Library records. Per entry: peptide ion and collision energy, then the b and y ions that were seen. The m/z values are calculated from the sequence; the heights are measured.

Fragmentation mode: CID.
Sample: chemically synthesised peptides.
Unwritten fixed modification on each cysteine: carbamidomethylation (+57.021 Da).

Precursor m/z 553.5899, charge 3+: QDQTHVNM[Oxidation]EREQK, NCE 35
(244.093, 20)(b2)  (275.171, 65)(y2)  (280.661, 23)(y4(2+))  (345.182, 6)(y5(2+))
(355.167, 17)(b6(2+))  (372.151, 12)(b3)  (404.214, 11)(y3)  (412.188, 11)(b7(2+))
(418.700, 15)(y6(2+))  (473.199, 30)(b4)  (475.722, 67)(y7(2+))  (485.706, 7)(b8(2+))
(525.256, 100)(y8(2+))  (550.227, 2)(b9(2+))  (560.315, 6)(y4)  (593.785, 41)(y9(2+))
(610.258, 13)(b5)  (628.278, 14)(b10(2+))  (644.309, 56)(y10(2+))  (689.358, 3)(y5)
(692.799, 100)(b11(2+))  (708.338, 68)(y11(2+))  (756.828, 43)(b12(2+))  (765.852, 67)(y12(2+))
(823.369, 3)(b7)  (836.393, 11)(y6)  (950.436, 5)(y7)  (970.405, 2)(b8)
(1049.504, 1)(y8)

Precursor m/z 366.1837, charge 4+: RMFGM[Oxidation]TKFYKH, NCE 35
(144.578, 1)(b2(2+))  (156.077, 41)(y1)  (198.773, 1)(y4(3+))  (218.112, 2)(b3(2+))
(224.121, 2)(y3(2+))  (246.623, 7)(b4(2+))  (275.154, 3)(y6(3+))  (284.172, 4)(y2)
(288.149, 100)(b2)  (290.144, 4)(b7(3+))  (297.655, 4)(y4(2+))  (320.141, 6)(b5(2+))
(324.165, 12)(y7(3+))  (339.167, 4)(b8(3+))  (343.173, 32)(y8(3+))  (361.703, 1)(y5(2+))
(392.195, 17)(y9(3+))  (393.521, 3)(b9(3+))  (412.227, 52)(y6(2+))  (434.712, 2)(b7(2+))
(435.217, 30)(b3)  (435.875, 14)(y10(3+))  (436.219, 14)(b10(3+))  (447.235, 5)(y3)
(485.744, 38)(y7(2+))  (492.239, 28)(b4)  (508.246, 4)(b8(2+))  (514.255, 75)(y8(2+))
(587.789, 46)(y9(2+))  (589.778, 3)(b9(2+))  (594.303, 8)(y4)  (639.274, 2)(b5)
(653.310, 1)(y10(2+))  (722.398, 1)(y5)  (740.322, 1)(b6)  (823.446, 1)(y6)
(868.417, 1)(b7)

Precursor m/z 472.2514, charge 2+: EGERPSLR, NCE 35
(175.119, 14)(y1)  (187.071, 1)(b2)  (236.611, 1)(b4(2+))  (236.648, 1)(y4(2+))
(285.138, 1)(b5(2+))  (288.203, 2)(y2)  (314.698, 30)(y5(2+))  (316.114, 1)(b3)
(375.235, 3)(y3)  (379.219, 1)(y6(2+))  (385.196, 1)(b7(2+))  (407.730, 100)(y7(2+))
(569.268, 1)(b5)  (628.389, 1)(y5)  (656.300, 1)(b6)  (757.432, 1)(y6)
(769.384, 12)(b7)  (814.453, 1)(y7)

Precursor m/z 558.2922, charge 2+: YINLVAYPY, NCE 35
(182.081, 11)(y1)  (277.155, 3)(b2)  (279.134, 68)(y2)  (391.198, 3)(b3)
(442.197, 50)(y3)  (504.282, 16)(b4)  (513.234, 73)(y4)  (603.350, 100)(b5)
(612.303, 10)(y5)  (674.387, 51)(b6)  (725.387, 2)(y6)  (837.451, 43)(b7)
(839.430, 4)(y7)  (934.503, 16)(b8)  (952.514, 1)(y8)

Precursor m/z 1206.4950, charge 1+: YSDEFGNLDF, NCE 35
(366.130, 1)(b3)  (394.197, 1)(y3)  (495.172, 3)(b4)  (508.240, 1)(y4)
(565.262, 5)(y5)  (642.241, 15)(b5)  (699.262, 7)(b6)  (712.330, 23)(y6)
(813.305, 19)(b7)  (841.373, 6)(y7)  (926.389, 71)(b8)  (956.400, 5)(y8)
(1041.416, 100)(b9)  (1043.432, 2)(y9)